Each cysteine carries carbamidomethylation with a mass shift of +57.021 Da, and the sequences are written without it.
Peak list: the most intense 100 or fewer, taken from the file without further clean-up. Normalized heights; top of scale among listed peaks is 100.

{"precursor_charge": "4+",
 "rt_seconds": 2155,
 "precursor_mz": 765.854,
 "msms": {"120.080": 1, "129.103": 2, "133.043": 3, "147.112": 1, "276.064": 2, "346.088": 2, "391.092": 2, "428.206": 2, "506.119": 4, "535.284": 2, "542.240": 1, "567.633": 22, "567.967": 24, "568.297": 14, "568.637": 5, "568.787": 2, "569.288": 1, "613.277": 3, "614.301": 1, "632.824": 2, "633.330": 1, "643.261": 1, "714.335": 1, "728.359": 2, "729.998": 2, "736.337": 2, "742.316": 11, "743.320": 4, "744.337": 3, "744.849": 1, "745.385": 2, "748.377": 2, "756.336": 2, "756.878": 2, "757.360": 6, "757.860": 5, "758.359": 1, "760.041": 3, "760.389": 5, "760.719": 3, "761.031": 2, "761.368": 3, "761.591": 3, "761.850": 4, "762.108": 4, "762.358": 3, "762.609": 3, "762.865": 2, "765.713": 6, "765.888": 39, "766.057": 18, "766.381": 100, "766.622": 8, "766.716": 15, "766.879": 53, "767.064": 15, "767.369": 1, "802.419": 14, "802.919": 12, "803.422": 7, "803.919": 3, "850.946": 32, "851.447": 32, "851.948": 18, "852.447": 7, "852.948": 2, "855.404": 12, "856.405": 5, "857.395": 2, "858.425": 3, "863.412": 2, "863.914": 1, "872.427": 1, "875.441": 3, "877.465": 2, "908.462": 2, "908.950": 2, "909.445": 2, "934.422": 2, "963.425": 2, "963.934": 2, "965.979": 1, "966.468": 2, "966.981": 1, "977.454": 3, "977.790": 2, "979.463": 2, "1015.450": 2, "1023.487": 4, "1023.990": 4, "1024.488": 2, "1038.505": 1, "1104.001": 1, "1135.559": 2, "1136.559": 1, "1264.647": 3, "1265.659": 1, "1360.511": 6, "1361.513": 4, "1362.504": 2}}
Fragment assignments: 120.08 = Imm-F, 129.10 = y1-18, 133.04 = Imm-C(cam), 147.11 = y1, 276.06 = int(CD), 346.09 = int(DDD), 391.09 = int(CDD), 506.12 = int(CDDD), 535.28 = y14^3, 542.24 = b5, 567.63 = y15^3, 567.97 = y15^3 isotope, 568.30 = y15^3 2nd isotope, 613.28 = b6, 632.82 = y11^2, 633.33 = y11^2 isotope, 742.32 = b7, 743.32 = b7 isotope, 745.39 = y13-17^2, 761.59 = precursor-17^4, 802.42 = y14^2, 802.92 = y14^2 isotope, 803.42 = y14^2 2nd isotope, 803.92 = y14^2 3rd isotope, 850.95 = y15^2, 851.45 = y15^2 isotope, 851.95 = y15^2 2nd isotope, 852.45 = y15^2 3rd isotope, 855.40 = b8, 856.41 = b8 isotope, 908.46 = y16^2, 965.98 = y17^2, 1015.45 = b9, 1023.49 = y18^2, 1023.99 = y18^2 isotope, 1024.49 = y18^2 2nd isotope, 1264.65 = y11, 1265.66 = y11 isotope, 1360.51 = b12, 1361.51 = b12 isotope
Likeliest peptide: VPGCQAELCDDDPPEIPHATFKAMAYK (probable, 90%)
Modified residues: only the fixed ones
Elemental formula: C133H202N34O43S3
Theoretical neutral mass: 3059.3827 Da
Matched intensity: 43%
Stretches of unproven order: V1-Q5, P14-I16, P17-Y26

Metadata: Experimental condition: run type: standard. Fragmentation type: HCD. The sample consists of synthetic peptides.